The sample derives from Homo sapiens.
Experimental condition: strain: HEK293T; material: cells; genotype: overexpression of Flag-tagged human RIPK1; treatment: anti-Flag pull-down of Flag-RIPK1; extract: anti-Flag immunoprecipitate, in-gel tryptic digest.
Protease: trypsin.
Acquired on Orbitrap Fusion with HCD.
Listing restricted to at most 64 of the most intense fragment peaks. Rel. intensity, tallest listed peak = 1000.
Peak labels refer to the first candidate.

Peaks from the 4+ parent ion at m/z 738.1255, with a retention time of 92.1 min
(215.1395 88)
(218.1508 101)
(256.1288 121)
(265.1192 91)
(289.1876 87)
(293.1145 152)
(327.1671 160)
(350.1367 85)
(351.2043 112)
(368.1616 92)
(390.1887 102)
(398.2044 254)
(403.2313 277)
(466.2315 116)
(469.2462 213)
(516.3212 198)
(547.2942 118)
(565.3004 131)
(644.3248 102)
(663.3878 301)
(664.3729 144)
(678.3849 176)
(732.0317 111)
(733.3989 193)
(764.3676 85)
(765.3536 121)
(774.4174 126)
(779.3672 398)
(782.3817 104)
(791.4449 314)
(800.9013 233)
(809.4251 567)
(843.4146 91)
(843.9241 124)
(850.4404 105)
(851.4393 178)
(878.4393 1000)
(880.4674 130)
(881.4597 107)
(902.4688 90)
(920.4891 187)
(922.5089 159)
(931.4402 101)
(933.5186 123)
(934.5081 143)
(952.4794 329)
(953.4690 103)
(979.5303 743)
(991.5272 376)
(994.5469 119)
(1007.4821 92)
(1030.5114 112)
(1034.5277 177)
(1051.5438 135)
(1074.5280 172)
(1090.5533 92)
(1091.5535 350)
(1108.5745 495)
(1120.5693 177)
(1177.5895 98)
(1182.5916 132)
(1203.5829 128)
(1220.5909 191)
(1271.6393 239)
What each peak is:
547.2942 → y5
733.3989 → y7 +SV
933.5186 → y9 +TV
800.9013 → y17(2+)
256.1288 → b3 +(ac)-AAA
327.1671 → b4 +A
398.2044 → b5 +A
469.2462 → b6 +A
850.4404 → b11
1182.5916 → y28-H2O(2+)
1074.5280 → b15-H2O
Proposed peptide: (ac)-AAAAAAVGPGAGGAGSAVPGGAGPC(cam)ATVSVFPGAR
Conf.: 90%
Alternatives: n/a
Mods: acetylation on the N-terminus and carbamidomethylation on C25
Elemental formula: C126H201N39O41S
Precursor mass error: +5.6 ppm
Cleavages seen: 9 of 34
Protein match: Histone-arginine methyltransferase CARM1 (CARM1, Q86X55)
Location: 2-36
Species: Homo sapiens
Order not shown by the fragments: A1-A3, V7-A11, G12-V18, P19-A26, T27-V28, S29-V30, F31-R35
Probably co-isolated: LGEHNIDVLEGNEQFINAAK [z=3] - y2 218.1508, y3 289.1876, y4 403.2313, y6 663.3878, b7 779.3672, y7 791.4449, b8 878.4393, y8 920.4891, b9 991.5272, y9 1034.5277, y10 1091.5535, b10 1120.5693, b11 1177.5895, y11 1220.5909